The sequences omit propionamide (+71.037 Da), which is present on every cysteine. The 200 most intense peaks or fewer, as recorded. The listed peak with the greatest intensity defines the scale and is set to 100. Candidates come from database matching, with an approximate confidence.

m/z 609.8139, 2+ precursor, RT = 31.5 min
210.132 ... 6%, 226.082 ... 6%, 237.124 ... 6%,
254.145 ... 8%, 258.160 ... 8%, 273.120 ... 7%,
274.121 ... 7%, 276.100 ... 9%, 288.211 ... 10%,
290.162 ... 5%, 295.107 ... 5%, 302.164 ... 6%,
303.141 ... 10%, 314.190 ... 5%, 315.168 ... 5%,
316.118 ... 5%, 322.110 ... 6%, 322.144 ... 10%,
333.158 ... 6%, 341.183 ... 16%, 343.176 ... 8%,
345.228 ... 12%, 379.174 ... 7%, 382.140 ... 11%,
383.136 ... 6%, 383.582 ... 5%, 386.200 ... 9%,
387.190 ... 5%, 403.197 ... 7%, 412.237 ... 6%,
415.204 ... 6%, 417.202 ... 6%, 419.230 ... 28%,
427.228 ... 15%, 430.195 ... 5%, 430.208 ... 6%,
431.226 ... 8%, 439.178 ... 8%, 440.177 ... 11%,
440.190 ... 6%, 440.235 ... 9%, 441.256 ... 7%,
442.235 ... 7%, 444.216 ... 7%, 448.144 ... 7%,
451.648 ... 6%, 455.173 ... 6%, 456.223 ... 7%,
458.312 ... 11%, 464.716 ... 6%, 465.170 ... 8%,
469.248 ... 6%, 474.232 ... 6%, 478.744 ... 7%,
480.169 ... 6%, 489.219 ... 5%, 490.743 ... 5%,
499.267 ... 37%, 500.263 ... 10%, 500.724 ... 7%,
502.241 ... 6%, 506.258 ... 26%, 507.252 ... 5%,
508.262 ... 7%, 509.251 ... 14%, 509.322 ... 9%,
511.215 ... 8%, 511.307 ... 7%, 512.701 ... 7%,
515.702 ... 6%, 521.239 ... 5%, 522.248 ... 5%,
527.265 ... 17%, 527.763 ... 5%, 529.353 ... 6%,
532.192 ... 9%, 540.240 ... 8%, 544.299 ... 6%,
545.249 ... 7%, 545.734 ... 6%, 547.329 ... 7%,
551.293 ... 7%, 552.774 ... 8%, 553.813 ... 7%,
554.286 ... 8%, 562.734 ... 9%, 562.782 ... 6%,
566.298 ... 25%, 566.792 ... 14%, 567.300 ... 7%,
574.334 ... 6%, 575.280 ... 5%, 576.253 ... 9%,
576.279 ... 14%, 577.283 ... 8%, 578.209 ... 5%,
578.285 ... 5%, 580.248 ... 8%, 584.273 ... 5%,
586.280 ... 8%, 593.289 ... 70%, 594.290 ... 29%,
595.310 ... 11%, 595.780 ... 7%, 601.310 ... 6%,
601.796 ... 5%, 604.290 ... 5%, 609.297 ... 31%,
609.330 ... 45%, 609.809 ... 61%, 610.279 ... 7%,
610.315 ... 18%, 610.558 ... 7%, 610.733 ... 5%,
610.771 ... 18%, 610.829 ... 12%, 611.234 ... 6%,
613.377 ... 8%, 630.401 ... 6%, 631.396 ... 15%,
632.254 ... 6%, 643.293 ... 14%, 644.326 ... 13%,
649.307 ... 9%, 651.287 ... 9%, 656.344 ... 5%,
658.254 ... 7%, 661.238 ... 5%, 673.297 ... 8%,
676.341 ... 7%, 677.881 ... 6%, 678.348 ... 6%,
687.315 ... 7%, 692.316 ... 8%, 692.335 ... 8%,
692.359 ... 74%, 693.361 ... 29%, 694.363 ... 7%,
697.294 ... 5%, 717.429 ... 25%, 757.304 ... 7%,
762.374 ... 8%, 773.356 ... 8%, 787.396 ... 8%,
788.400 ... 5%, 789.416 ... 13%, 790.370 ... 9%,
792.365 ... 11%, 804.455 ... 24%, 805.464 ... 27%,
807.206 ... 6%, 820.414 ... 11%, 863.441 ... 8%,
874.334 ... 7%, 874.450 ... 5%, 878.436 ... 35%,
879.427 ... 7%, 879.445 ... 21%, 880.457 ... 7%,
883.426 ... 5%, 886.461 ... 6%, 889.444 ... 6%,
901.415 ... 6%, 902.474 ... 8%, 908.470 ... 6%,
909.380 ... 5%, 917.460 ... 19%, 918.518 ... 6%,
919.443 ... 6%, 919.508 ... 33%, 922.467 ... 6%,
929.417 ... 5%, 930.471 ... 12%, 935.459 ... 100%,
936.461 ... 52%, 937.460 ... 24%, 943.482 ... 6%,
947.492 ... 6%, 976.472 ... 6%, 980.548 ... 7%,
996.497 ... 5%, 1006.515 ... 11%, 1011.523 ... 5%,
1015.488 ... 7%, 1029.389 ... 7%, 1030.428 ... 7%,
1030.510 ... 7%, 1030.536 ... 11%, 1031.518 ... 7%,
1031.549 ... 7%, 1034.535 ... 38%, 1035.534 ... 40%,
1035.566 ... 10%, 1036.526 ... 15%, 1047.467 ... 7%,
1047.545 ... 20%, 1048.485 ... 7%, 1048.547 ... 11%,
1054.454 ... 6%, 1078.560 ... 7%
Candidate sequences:
- SPVGWVSSSQGK, 99%
PTMs: none; Elemental formula: C53H83N15O18; Mass error: +7.5 ppm; Share of listed intensity explained: 37%; Bond coverage: 9 of 11; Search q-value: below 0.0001; Source protein: Cdc42 effector protein 1 (CDC42EP1, Q00587); Neutral mass: 1217.613 Da
Marked peaks: 419.230 = y4+; 506.258 = y5+; 593.289 = y6+; 692.359 = y7+; 878.436 = y8+; 935.459 = y9+; 1034.535 = y10+; 566.298 = y11++; 341.183 = b4+; 527.265 = b5+; 1015.488 = b10+; 315.168 = y3-NH3+; 575.280 = y6-H2O+; 576.253 = y6-NH3+; 917.460 = y9-H2O+; 509.251 = b5-H2O+; 499.267 = a5+; 609.809 = precursor++; 273.120 = internal-SQG; 343.176 = internal-VGW; 430.208 = internal-GWVS; 594.290 = y6+ isotope; 610.315 = precursor++ isotope; 693.361 = y7+ isotope; 694.363 = y7+ 2nd isotope; 879.445 = y8+ isotope; 936.461 = y9+ isotope; 937.460 = y9+ 2nd isotope; 1035.534 = y10+ isotope

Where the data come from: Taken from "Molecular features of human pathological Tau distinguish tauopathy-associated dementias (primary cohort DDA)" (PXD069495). Sample organism: Homo sapiens. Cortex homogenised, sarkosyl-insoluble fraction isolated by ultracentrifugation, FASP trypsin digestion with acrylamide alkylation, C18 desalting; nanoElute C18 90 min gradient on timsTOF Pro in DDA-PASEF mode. Sample details: material: cerebral cortex; clinical group: chronic traumatic encephalopathy; extract: sarkosyl-insoluble fraction. The peptides come from proteins digested with trypsin. The data come from timsTOF Pro.